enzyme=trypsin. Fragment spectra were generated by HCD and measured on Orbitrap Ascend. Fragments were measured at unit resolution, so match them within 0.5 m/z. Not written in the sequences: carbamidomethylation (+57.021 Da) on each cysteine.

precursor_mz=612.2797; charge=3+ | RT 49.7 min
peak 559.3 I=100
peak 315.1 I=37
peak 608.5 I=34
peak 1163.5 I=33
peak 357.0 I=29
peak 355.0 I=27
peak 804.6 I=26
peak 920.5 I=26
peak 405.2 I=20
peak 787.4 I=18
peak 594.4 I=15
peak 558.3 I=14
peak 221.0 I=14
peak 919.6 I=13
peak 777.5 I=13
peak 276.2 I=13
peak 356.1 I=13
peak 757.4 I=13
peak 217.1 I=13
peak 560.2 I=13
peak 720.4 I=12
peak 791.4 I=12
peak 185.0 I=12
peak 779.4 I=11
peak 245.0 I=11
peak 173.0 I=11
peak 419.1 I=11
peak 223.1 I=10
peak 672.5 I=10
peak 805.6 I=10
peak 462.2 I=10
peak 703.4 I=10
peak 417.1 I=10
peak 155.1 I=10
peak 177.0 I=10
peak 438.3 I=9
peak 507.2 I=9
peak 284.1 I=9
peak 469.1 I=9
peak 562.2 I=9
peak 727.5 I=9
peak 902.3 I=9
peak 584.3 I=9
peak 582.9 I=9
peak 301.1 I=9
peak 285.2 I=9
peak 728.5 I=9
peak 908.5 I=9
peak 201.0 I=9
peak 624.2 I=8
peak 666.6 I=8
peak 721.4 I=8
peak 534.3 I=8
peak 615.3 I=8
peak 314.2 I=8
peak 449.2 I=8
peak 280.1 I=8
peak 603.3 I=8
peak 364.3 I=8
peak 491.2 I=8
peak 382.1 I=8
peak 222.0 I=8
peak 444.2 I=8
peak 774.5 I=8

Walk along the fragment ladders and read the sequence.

The precursor at m/z 612.2797, charge 3+, has a neutral mass of 1833.817 Da.

Here is the y series, read from the C-terminus and starting from water plus a proton (19.018):
y 155.1: +136.1 = a stretch of undetermined residues
y 315.1: +160.0 = C(+57.02)
y 462.2: +147.1 = F
y 559.3: +97.1 = P
y 672.5: +113.2 = L/I
y 787.4: +114.9 = D
What is left from the last y ion to MH+: 1047.4 = a stretch of undetermined residues

b series from the N-terminal end, starting value H+ (1.007):
b 562.2: +561.2 = a stretch of undetermined residues
b 720.4: +158.2 = a gap that may be A + S, or G + T (this step gives no order)
b 791.4: +71.0 = A
b 920.5: +129.1 = E
b 1163.5: +243.0 = a gap that may be D + K/Q, or E + N, or G + W, or R + S (this step gives no order)

Given the precursor mass, the b ion at 920.5 and the y ion at 787.4 break bonds that are 127.9 apart: K/Q

Reading, N- to C-terminus: [561.2][158.2]AE(K/Q)DLPFC[136.1] (unresolved stretches are given as masses). L = Leu or Ile.

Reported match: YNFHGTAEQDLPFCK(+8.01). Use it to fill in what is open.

YNFH weighs 561.234, for the gap of 561.2.
GT weighs 158.069, for the gap of 158.2.
K(+8.01) weighs 136.109, for the gap of 136.1.
Total: 1833.824 Da calculated, 1833.817 Da from the precursor.

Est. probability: 0.99
Peak identities:
155.1  y1
280.1  y4^2
315.1  y2
444.2  y3-H2O
462.2  y3
534.3  a4
558.3  y9^2
559.3  y4
560.2  y4 13C
562.2  b4
608.5  y10^2
672.5  y5
720.4  b6
774.5  b7-NH3
779.4  y13^2
787.4  y6
791.4  b7
920.5  b8
1163.5  b10